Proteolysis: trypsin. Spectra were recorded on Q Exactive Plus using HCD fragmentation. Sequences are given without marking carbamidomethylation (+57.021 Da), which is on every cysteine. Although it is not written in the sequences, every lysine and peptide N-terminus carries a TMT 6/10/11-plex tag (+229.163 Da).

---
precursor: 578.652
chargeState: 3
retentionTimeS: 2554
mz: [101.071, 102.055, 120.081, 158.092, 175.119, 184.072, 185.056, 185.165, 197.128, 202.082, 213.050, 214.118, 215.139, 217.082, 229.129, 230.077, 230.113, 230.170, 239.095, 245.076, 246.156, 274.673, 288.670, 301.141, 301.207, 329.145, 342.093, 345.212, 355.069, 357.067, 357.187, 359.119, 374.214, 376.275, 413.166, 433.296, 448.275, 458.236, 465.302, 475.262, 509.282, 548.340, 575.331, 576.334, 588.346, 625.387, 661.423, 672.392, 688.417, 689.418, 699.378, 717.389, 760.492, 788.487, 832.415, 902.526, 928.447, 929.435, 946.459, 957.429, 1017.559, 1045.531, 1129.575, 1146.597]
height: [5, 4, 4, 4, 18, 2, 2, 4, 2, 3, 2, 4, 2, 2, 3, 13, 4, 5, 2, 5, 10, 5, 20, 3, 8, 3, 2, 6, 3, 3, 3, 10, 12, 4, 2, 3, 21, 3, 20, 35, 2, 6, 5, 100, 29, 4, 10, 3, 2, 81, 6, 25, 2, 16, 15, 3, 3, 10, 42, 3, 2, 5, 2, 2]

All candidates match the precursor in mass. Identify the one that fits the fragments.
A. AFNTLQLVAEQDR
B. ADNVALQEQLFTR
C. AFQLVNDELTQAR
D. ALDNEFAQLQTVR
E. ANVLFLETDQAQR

C
b and y ions matched: 3 for A, 2 for B, 17 for C, 2 for D and 3 for E.

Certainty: near certain
Annotated peaks: {"immonium Q": 101.071, "immonium E": 102.055, "immonium F": 120.081, "y1-NH3": 158.092, "y1": 175.119, "internal-LT-H2O": 197.128, "internal-ND-CO": 202.082, "internal-VN": 214.118, "internal-LT": 215.139, "internal-DE-CO": 217.082, "y2-NH3": 229.129, "internal-ND": 230.077, "internal-TQ": 230.113, "cleaved tag": 230.170, "internal-DE": 245.076, "y2": 246.156, "b1": 301.207, "internal-VND": 329.145, "y3-NH3": 357.187, "internal-NDE": 359.119, "y3": 374.214, "b2": 448.275, "y4-NH3": 458.236, "y4": 475.262, "a3": 548.340, "b3": 576.334, "y5": 588.346, "a4": 661.423, "b4-NH3": 672.392, "b4": 689.418, "y6-H2O": 699.378, "y6": 717.389, "a5": 760.492, "b5": 788.487, "y7": 832.415, "b6": 902.526, "y8-H2O": 928.447, "y8-NH3": 929.435, "y8": 946.459, "b7": 1017.559, "y9": 1045.531, "b8-NH3": 1129.575, "b8": 1146.597}